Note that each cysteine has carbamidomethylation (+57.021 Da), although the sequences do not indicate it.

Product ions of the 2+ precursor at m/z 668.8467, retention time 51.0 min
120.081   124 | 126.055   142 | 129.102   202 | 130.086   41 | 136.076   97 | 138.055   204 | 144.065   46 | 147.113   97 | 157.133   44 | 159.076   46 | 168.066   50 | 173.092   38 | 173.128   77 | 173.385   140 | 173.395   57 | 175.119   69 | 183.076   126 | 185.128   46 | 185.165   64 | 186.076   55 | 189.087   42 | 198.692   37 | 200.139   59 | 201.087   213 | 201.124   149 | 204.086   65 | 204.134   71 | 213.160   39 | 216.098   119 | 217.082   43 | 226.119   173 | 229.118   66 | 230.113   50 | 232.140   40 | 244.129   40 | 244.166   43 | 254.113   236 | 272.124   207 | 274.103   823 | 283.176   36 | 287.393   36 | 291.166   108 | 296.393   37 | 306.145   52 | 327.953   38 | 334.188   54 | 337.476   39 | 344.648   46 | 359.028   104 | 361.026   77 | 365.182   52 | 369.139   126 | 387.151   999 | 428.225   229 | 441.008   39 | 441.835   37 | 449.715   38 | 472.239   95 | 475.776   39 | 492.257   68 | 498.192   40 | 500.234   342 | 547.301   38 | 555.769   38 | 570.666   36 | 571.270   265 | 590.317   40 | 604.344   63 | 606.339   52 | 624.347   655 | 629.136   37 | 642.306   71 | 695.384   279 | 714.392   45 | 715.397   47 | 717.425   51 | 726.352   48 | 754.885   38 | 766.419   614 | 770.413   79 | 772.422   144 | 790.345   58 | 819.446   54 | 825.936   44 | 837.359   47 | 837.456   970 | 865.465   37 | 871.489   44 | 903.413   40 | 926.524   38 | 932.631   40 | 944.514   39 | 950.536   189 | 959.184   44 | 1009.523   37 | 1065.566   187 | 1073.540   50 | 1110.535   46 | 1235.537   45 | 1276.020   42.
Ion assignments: y(1) +K at 147.113 | y(2) +G at 204.134 | y(3) +S at 291.166 | y(4) +H at 428.225 | y(6) +PV at 624.347 | y(7) +A at 695.384 | y(8) +A at 766.419 | y(9) +A at 837.456 | y(10) +I at 950.536 | y(10)²⁺ at 475.776 | y(11) +D at 1065.566 | b(2) +[Acetyl]-AS at 201.087 | b(3) +A at 272.124 | b(4) +D at 387.151 | b(5) +I at 500.234 | b(6) +A at 571.270 | b(7) +A at 642.306 | y(1)-H2O at 129.102 | y(1)-NH3 at 130.086 | y(6)-H2O at 606.339 | y(9)-H2O at 819.446 | b(2)-H2O at 183.076 | b(3)-H2O at 254.113 | b(4)-H2O at 369.139 | a(2) at 173.092 | a(3) at 244.129 | a(5) at 472.239 | IA-CO internal at 157.133 | SA internal at 159.076 | IA internal at 185.128 | DI-CO internal at 201.124 | DI internal at 229.118 | SAD internal at 274.103 | PVH internal at 334.188
Interpretation: [Acetyl]-ASADIAAAPVHSGK (firm, 99%)
Chemical formula: C57H93N17O20
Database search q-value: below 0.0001
Precursor neutral mass: 1335.679 Da

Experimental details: Experimental condition: organism: human gut microbiota; material: fecal microbes (stool). The proteins underwent trypsin digestion. Note that the data were acquired on Orbitrap Fusion with HCD fragmentation.